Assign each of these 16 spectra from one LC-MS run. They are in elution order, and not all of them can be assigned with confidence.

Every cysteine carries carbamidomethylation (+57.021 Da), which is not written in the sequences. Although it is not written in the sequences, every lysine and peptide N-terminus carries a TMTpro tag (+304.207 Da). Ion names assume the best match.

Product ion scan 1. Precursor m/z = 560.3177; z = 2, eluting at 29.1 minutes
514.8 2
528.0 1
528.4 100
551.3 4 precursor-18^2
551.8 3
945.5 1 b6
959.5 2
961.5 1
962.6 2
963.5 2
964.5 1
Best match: GM(ox)VHTVR
Probability: 60%

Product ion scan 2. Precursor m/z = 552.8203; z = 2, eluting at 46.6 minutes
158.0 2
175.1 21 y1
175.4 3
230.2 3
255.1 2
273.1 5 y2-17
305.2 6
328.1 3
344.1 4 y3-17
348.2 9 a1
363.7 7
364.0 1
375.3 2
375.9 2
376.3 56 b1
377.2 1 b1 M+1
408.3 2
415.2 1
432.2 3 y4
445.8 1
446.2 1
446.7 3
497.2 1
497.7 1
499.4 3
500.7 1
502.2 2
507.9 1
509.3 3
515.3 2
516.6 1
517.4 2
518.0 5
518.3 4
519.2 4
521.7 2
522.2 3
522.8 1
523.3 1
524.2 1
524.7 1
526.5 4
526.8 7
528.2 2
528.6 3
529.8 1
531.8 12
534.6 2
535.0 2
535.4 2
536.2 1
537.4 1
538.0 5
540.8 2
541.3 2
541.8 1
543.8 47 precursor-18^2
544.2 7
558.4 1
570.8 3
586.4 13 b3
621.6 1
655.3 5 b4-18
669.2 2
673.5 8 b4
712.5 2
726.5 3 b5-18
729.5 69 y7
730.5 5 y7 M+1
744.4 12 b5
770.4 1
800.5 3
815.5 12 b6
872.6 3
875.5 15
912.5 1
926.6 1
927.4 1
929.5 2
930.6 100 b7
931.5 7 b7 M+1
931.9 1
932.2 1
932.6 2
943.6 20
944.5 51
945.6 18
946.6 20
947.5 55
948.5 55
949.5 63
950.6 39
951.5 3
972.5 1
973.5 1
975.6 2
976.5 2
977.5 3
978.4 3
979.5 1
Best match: APLSAADR
Probability: 99%
Formula: C41[13C]7H82N12[15N]2O15 | Precursor mass error: +0.1 ppm | Species: Streptomyces formicae

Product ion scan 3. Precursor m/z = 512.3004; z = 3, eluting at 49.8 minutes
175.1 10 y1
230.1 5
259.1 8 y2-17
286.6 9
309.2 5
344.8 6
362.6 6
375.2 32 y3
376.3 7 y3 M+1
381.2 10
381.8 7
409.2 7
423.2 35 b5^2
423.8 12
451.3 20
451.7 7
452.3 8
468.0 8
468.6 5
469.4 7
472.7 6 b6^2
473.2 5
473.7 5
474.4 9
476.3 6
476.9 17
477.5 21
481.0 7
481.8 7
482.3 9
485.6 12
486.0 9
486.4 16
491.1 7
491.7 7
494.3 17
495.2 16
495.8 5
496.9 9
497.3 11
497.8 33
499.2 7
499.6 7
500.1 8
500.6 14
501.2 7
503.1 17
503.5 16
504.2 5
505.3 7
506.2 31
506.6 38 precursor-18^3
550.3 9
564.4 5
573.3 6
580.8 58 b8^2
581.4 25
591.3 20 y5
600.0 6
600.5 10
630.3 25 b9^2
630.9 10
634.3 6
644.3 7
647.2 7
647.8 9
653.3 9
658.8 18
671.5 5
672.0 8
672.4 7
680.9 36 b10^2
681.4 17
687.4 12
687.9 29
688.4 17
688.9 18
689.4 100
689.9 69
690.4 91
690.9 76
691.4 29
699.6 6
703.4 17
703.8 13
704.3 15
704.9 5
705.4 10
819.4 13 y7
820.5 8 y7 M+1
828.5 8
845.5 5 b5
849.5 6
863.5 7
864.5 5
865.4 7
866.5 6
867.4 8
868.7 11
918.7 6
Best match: RGVVEVSEVTR
Probability: 99%
Formula: C59[13C]7H116N18[15N]2O21 | Precursor mass error: -0.4 ppm

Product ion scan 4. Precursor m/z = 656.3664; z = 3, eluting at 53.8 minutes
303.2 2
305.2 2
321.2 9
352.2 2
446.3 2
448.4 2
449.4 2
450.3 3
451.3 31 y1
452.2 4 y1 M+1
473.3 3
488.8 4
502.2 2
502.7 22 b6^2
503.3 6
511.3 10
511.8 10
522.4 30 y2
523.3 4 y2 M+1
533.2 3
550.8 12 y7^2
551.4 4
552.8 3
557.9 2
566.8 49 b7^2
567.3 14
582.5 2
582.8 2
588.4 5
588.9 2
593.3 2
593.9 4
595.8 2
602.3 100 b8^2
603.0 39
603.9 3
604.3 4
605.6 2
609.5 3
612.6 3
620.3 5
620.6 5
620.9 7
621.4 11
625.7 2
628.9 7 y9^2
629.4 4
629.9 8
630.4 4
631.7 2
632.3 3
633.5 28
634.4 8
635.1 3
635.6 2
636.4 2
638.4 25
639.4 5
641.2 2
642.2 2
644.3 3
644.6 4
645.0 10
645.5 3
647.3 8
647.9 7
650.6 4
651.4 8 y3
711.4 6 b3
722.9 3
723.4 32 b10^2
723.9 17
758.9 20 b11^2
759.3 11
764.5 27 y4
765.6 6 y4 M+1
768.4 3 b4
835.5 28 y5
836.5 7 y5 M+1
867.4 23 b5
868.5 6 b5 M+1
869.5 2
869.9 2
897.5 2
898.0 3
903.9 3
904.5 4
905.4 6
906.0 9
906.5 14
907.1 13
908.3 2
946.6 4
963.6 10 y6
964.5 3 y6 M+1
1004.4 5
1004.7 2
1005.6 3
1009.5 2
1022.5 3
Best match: YNEGVHQAIEAK
Probability: 99%
Formula: C75[13C]14H141N19[15N]4O26 | Precursor mass error: +0.2 ppm | Species: Streptomyces formicae

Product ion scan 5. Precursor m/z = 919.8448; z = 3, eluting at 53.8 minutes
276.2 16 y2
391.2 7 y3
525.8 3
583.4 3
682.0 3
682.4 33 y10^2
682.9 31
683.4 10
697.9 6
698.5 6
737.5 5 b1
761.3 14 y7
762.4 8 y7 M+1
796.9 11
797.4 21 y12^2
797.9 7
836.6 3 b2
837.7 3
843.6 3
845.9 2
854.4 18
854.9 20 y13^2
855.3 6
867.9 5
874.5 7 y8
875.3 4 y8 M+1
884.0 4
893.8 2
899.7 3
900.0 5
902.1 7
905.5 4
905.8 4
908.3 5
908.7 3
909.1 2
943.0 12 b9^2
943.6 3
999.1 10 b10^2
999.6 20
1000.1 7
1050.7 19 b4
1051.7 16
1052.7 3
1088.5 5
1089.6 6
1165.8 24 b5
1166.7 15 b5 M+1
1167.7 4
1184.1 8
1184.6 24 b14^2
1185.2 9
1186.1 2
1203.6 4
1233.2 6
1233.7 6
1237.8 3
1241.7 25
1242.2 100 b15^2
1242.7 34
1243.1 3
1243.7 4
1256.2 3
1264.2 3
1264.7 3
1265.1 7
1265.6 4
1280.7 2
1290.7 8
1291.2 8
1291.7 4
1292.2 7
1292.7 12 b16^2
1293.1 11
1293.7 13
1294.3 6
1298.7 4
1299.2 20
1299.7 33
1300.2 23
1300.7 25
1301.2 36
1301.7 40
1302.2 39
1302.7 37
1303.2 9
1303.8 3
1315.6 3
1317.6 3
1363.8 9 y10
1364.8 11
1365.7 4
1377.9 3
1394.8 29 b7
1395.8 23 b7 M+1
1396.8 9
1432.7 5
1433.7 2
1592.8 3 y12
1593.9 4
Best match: KVVDDNDGKLPTGDDTR
Probability: 99%
Formula: C99[13C]21H200N26[15N]6O40 | Precursor mass error: -0.0 ppm | Species: Streptomyces formicae

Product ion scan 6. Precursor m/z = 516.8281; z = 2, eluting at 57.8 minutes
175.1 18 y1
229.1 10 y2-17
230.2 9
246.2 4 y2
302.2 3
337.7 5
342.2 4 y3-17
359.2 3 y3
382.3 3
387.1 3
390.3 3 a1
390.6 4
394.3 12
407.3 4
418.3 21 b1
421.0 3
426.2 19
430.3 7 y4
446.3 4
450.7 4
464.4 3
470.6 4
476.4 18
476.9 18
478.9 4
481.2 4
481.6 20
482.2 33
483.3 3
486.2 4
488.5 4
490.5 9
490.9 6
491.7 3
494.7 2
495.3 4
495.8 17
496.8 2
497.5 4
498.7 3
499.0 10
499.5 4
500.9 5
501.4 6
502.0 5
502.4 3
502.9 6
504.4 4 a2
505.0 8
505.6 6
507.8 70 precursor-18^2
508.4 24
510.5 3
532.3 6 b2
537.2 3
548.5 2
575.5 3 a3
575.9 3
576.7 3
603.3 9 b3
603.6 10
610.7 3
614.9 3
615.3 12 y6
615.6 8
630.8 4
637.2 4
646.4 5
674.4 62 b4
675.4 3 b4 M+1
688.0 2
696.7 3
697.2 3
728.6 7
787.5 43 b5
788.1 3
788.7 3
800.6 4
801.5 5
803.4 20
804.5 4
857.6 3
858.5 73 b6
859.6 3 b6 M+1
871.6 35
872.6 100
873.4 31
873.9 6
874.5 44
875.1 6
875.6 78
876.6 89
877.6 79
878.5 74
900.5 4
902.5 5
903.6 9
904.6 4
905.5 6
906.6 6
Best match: LNAALAR
Probability: 99%
Formula: C39[13C]7H82N12[15N]2O12 | Precursor mass error: +0.4 ppm

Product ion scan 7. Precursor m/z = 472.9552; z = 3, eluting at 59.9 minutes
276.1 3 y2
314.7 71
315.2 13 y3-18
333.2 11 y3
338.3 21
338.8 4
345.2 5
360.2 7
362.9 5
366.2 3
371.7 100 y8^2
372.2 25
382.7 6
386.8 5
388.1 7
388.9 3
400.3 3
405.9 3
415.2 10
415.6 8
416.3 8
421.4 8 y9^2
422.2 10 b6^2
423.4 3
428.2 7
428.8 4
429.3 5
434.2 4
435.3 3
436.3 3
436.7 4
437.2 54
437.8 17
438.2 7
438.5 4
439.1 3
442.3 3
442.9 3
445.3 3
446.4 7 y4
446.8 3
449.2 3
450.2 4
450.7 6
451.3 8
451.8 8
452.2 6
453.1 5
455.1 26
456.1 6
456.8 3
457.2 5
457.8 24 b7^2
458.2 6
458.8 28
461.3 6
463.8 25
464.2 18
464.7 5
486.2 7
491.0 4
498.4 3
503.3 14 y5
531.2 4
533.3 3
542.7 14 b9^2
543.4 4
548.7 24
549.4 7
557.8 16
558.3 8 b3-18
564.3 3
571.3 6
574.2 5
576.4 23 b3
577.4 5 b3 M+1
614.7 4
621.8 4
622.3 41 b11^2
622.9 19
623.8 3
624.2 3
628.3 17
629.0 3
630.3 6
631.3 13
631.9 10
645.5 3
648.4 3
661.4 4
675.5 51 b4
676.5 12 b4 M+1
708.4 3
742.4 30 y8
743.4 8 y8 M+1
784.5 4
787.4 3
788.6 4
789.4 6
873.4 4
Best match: TAVVPAAGLGTR
Probability: 99%
Formula: C56[13C]7H110N16[15N]2O18 | Precursor mass error: +1.2 ppm | Species: Streptomyces formicae

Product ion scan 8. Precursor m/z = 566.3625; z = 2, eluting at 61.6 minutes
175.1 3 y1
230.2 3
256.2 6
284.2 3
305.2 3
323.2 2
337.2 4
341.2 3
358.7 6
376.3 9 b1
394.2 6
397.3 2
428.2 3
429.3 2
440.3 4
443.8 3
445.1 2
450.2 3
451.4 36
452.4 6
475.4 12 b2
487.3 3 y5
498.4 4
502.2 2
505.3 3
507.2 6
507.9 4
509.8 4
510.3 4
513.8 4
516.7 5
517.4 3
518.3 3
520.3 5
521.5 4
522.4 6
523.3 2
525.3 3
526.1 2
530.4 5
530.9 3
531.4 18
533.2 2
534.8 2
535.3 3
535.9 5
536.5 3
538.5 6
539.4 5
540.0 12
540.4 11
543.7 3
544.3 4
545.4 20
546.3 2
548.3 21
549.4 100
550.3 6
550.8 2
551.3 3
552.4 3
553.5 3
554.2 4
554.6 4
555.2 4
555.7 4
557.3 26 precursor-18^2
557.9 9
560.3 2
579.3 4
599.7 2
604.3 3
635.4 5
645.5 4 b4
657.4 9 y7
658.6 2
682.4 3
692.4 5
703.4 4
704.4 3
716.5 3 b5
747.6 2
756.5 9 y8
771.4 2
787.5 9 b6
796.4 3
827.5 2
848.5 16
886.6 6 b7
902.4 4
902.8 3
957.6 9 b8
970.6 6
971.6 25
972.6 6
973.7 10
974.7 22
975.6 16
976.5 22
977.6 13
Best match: AVGLAAVAR
Probability: 90%
Formula: C44[13C]7H91N13[15N]2O13 | Precursor mass error: +0.7 ppm | Species: Streptomyces formicae

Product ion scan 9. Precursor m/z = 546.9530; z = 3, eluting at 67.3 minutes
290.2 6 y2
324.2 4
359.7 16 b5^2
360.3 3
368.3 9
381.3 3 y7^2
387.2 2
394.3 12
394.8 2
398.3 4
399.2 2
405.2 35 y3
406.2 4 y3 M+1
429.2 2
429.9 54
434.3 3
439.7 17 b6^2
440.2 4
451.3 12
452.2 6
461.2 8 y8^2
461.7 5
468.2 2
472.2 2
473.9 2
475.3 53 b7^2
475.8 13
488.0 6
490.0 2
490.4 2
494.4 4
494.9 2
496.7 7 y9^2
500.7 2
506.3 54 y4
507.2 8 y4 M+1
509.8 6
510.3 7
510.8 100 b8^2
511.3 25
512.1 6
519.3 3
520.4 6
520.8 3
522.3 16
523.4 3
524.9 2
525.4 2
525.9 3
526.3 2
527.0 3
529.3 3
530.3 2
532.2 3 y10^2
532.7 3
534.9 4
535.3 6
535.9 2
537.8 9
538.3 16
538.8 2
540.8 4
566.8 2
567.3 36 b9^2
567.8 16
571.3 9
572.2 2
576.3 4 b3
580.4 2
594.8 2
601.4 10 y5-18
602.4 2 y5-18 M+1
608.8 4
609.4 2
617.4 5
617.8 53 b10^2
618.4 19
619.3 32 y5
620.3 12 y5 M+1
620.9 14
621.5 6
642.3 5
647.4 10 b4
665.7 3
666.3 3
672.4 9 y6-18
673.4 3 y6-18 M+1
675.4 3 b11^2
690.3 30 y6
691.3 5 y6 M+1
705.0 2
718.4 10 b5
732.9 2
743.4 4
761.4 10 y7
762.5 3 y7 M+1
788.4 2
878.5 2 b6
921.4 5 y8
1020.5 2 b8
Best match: SIAAACAALTDDR
Probability: 99%
Formula: C61[13C]7H116N18[15N]2O24S | Precursor mass error: +0.3 ppm | Species: Streptomyces formicae

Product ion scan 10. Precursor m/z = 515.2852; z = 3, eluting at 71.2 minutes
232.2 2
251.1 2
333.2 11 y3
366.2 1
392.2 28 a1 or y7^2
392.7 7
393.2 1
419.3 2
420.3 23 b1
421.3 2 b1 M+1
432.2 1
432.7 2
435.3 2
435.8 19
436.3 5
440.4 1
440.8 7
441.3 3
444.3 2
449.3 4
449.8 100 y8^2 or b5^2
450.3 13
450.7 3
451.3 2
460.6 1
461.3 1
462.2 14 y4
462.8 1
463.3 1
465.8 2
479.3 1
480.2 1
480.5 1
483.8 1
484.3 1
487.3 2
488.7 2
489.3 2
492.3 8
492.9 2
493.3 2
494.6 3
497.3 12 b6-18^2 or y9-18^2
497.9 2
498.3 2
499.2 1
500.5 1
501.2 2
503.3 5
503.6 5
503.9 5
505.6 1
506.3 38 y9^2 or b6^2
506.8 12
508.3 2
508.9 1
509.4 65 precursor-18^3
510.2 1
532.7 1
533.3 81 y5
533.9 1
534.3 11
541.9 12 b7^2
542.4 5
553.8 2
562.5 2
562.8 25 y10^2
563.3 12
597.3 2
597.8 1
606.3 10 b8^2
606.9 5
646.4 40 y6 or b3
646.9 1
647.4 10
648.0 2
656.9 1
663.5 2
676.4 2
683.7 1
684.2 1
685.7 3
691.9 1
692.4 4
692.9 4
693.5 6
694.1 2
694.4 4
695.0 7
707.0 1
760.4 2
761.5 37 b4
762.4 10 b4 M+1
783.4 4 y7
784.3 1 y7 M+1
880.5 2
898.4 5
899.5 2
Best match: DILDHLAETGR
Probability: 99%
Formula: C60[13C]7H111N17[15N]2O22 | Precursor mass error: +0.7 ppm | Species: Streptomyces formicae

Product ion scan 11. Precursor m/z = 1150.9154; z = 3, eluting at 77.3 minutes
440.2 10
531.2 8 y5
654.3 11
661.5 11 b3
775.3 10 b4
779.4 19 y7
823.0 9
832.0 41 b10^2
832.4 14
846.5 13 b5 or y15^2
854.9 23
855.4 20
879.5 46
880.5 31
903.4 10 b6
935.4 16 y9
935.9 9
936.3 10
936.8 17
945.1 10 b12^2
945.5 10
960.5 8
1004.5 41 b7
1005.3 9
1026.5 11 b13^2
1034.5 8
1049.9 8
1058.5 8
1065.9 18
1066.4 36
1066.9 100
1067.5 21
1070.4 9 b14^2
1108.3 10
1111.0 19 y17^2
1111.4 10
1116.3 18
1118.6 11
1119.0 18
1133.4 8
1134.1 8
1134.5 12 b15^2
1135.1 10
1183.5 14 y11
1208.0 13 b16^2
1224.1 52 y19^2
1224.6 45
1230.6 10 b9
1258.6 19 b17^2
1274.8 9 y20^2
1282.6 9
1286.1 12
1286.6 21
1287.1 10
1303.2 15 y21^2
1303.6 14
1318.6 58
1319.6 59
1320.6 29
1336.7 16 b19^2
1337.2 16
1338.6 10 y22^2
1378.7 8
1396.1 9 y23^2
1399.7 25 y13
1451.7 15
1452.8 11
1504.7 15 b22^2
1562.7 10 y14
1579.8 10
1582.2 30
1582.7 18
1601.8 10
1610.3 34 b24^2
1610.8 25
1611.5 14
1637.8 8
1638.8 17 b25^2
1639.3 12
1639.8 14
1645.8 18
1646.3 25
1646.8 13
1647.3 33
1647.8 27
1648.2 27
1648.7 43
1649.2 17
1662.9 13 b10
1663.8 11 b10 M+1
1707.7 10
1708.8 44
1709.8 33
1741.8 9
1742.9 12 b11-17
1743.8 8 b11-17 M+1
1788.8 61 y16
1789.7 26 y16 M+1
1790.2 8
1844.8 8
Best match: NELNAGTPEKPEYSEFTGVTFSPDGR
Probability: 99%
Formula: C140[13C]14H234N34[15N]4O51 | Precursor mass error: +0.2 ppm | Species: Streptomyces formicae

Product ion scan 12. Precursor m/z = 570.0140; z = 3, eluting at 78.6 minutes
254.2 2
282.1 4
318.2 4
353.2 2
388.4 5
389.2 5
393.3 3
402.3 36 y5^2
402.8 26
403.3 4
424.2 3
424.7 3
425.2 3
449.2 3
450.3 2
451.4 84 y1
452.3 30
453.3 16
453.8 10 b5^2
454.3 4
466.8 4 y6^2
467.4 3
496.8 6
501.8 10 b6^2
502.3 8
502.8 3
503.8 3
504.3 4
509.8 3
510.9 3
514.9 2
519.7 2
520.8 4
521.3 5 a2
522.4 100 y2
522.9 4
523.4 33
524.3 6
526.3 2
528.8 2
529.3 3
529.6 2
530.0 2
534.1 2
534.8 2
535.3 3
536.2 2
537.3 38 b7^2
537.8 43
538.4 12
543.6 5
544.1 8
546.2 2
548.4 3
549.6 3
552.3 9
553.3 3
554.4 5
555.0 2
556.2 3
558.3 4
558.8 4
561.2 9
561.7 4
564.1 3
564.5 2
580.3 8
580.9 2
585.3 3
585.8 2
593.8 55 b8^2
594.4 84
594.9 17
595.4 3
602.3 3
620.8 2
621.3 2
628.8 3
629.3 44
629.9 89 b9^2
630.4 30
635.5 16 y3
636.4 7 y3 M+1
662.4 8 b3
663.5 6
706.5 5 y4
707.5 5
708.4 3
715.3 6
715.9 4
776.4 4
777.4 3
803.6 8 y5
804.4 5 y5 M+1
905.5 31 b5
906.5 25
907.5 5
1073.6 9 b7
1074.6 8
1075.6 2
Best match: FPINEPAIAK
Probability: 99%
Formula: C68[13C]14H132N14[15N]4O20 | Precursor mass error: -0.9 ppm

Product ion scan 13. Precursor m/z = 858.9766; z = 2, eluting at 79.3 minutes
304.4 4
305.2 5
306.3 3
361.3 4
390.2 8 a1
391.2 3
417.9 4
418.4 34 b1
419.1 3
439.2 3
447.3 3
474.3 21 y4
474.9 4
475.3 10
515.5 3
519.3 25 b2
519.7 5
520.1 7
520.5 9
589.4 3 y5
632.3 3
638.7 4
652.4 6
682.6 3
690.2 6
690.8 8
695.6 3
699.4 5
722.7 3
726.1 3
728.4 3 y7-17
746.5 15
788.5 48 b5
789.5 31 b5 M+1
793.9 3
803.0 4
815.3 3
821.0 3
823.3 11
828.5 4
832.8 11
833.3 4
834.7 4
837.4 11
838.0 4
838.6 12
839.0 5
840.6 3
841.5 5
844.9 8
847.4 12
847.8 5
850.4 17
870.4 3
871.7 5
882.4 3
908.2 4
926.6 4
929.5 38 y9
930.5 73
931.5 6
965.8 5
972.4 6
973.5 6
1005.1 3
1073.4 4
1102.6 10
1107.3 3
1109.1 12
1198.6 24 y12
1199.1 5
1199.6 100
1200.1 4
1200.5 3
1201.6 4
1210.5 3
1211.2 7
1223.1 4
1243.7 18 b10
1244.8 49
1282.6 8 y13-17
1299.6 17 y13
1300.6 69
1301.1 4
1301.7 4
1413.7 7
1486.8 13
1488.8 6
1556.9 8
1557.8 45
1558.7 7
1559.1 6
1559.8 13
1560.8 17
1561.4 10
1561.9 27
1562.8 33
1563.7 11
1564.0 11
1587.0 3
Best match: LTPGDALGVDLEGR
Probability: 99%
Formula: C68[13C]7H126N18[15N]2O25 | Precursor mass error: +0.5 ppm | Species: Streptomyces formicae

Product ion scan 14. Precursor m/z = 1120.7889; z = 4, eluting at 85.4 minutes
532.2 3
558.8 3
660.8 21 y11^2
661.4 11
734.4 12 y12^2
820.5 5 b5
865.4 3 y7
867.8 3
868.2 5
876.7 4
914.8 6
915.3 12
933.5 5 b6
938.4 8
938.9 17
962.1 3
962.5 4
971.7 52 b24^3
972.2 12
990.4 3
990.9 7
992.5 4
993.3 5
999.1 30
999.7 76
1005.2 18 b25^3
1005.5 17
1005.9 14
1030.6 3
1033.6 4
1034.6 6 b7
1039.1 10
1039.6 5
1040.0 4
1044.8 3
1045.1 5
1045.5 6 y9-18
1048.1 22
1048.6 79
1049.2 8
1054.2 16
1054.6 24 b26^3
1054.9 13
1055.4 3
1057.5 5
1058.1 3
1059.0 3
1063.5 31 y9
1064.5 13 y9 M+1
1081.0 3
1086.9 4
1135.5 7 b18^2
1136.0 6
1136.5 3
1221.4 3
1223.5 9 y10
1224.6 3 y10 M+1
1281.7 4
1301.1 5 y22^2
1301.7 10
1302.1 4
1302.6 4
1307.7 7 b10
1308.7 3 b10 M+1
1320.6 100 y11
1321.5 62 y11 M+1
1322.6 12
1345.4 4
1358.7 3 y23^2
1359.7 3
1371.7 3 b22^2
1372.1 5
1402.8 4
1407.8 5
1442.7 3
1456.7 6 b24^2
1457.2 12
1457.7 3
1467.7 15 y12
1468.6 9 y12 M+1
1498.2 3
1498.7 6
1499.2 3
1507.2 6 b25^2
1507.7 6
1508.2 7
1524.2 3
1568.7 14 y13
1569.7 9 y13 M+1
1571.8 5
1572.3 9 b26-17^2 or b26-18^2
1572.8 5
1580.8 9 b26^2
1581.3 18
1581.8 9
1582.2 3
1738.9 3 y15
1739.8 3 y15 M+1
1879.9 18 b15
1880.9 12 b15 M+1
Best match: AELSDLTGTDQSELDPHRPFIDAVTFPCPTCQETATR
Probability: 99%
Formula: C185[13C]7H300N50[15N]2O67S2 | Precursor mass error: -0.4 ppm | Species: Streptomyces formicae

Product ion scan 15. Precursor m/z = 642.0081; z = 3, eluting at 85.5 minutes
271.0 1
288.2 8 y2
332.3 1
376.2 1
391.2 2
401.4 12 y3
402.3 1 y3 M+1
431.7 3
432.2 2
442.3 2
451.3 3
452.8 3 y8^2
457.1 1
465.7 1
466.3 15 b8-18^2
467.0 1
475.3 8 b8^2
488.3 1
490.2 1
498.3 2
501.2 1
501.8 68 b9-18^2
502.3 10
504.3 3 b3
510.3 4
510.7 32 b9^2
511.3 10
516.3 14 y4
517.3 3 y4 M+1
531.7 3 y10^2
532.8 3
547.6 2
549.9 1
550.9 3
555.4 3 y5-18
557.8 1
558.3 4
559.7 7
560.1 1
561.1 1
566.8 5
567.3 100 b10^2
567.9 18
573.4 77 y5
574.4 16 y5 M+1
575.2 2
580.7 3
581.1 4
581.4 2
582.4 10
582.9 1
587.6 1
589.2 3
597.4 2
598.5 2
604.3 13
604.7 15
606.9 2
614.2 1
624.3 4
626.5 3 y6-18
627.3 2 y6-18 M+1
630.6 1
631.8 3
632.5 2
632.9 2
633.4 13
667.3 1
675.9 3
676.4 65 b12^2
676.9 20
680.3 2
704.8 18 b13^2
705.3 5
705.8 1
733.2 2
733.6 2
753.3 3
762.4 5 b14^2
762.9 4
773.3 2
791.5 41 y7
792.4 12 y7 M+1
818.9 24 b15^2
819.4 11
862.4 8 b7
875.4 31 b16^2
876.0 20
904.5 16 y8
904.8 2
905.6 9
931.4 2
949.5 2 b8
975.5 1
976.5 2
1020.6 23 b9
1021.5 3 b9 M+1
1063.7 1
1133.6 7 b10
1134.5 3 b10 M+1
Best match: AGAGGDESALFAGDLLR
Probability: 99%
Formula: C77[13C]7H135N21[15N]2O28 | Precursor mass error: +0.1 ppm | Species: Streptomyces formicae

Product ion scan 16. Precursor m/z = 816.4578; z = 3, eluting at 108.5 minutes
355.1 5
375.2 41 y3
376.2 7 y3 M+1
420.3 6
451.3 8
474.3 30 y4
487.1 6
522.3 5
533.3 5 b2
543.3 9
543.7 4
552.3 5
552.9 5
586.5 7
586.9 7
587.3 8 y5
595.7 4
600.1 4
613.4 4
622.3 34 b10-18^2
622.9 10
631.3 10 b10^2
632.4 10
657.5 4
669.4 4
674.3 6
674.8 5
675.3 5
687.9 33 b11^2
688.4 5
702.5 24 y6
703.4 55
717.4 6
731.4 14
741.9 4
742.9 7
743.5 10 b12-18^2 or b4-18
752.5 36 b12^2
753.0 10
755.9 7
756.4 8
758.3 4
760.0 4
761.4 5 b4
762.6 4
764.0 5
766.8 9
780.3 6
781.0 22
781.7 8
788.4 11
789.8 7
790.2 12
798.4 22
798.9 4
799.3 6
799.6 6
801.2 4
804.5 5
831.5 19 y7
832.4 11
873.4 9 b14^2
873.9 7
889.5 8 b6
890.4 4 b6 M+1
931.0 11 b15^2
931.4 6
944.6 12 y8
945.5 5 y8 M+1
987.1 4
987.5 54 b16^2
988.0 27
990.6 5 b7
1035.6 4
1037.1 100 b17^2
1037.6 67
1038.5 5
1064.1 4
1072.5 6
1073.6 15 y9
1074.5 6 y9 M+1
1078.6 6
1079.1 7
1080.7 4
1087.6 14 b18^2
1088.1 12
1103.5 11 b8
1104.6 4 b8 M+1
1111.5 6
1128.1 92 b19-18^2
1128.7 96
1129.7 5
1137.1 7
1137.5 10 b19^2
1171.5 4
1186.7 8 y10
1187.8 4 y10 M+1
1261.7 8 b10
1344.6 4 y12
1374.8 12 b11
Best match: LDEVAGTLSALEIEDLVTVR
Probability: 90%
Formula: C101[13C]7H184N24[15N]2O37 | Precursor mass error: +1.0 ppm | Species: Streptomyces formicae

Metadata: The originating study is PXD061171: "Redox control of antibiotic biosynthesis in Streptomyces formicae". Taxon: Streptomyces formicae. Cleaved with trypsin. The fragmentation method was CID, and the measurements were made on Orbitrap Eclipse. The fragment scans are low resolution (about ±0.5 m/z).